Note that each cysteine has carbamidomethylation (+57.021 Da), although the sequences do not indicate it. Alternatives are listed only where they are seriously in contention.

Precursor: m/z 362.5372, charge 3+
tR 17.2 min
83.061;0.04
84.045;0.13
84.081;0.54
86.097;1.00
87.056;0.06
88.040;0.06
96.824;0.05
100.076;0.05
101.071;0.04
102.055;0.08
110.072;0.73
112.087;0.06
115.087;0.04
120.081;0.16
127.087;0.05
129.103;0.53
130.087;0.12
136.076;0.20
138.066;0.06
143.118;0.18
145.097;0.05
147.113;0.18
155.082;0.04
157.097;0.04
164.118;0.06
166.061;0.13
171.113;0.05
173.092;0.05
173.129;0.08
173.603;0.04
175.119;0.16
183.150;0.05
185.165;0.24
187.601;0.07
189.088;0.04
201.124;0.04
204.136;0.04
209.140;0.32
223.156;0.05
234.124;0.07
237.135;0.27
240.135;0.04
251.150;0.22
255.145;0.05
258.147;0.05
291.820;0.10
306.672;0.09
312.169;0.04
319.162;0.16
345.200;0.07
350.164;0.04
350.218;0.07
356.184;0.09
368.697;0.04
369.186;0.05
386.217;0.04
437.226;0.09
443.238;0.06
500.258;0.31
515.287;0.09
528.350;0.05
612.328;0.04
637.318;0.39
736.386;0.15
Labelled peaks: y1+ at 175.119; y4+ at 386.217; y5+ at 443.238; y6+ at 500.258; y7+ at 637.318; y7++ at 319.162; y8+ at 736.386; y8++ at 368.697; y9++ at 437.226; y9+++ at 291.820; b3+ at 350.218; y2-NH3+ at 255.145; y3-NH3+ at 312.169; y4-NH3+ at 369.186; a2+ at 185.165; internal GP-CO at 127.087; internal GP at 155.082; internal HV-CO at 209.140; internal LH-CO at 223.156; internal HV at 237.135; internal LH at 251.150; L/I immonium at 86.097; H immonium at 110.072; R-NH3 immonium at 112.087
Proposed peptide: VLHVHGGGGPR (confidence 99%)
Elemental formula: C47H76N18O12 | Calculated monoisotopic mass: 1084.5890 Da | Mass error: +0.7 ppm | Protein match: Basement membrane-specific heparan sulfate proteoglycan core protein (HSPG2, P98160) | Protein positions: 1947-1957 | Taxon: Homo sapiens

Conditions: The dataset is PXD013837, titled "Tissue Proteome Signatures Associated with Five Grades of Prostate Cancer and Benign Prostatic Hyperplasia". The sample derives from Homo sapiens. Cleaved with trypsin. For these measurements the instrument was Q Exactive and fragmentation was done by HCD.